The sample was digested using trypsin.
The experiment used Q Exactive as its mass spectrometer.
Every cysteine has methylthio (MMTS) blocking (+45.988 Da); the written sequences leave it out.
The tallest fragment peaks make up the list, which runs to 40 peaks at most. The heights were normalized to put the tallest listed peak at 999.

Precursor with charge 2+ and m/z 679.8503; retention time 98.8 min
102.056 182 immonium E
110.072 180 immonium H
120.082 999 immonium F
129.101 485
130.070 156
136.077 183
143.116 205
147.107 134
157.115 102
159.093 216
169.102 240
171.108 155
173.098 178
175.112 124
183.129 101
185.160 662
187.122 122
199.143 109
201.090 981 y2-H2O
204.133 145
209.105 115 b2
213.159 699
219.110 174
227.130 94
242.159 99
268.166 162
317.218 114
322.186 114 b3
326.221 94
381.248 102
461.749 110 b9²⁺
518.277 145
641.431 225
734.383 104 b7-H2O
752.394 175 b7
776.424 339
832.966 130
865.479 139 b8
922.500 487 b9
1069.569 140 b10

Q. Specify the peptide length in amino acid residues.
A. Residues: 13.

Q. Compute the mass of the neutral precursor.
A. Mass (neutral) 1357.686 Da, computed as (m/z − 1.00728) × 2.

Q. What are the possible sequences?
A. AHLTLSELGFAEA, 99%